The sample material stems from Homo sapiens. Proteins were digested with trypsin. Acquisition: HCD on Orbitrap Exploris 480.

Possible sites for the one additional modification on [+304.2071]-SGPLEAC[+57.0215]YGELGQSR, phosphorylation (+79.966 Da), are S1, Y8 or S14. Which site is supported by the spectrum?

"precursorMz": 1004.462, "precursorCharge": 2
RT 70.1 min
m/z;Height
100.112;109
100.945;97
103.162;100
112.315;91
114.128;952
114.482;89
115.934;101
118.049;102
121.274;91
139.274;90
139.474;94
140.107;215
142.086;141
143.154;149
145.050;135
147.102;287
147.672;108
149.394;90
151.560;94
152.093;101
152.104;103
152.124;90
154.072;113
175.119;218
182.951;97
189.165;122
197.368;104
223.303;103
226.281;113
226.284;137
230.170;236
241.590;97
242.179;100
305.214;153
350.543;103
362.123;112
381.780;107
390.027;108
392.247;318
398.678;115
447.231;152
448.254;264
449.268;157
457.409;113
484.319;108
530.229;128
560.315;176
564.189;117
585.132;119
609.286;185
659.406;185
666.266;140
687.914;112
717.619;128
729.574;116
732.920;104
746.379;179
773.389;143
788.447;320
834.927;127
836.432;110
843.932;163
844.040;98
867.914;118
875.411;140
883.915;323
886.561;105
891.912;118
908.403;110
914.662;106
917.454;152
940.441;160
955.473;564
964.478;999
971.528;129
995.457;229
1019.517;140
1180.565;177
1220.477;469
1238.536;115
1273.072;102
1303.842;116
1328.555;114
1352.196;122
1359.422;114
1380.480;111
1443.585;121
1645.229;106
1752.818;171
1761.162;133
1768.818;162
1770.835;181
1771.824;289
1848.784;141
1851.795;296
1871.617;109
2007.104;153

y4 at 447.231, y5 at 560.315 and y7 at 746.379 can be matched with the modification on Y8, but not with it on S14. A fit to b1 at 392.247, b5 at 788.447 and y10 at 1220.477 is obtained with Y8 and not with S1. Answer: Y8 ([+304.2071]-SGPLEAC[+57.0215]Y[+79.9663]GELGQSR).

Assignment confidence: 0.99
Identified fragments: [(175.119, "y1"), (305.214, "whole tag"), (392.247, "b1"), (447.231, "y4"), (449.268, "b2"), (560.315, "y5"), (659.406, "b4"), (746.379, "y7"), (788.447, "b5"), (955.473, "parent-H3PO4++"), (995.457, "parent-H2O++"), (1019.517, "b7"), (1220.477, "y10")]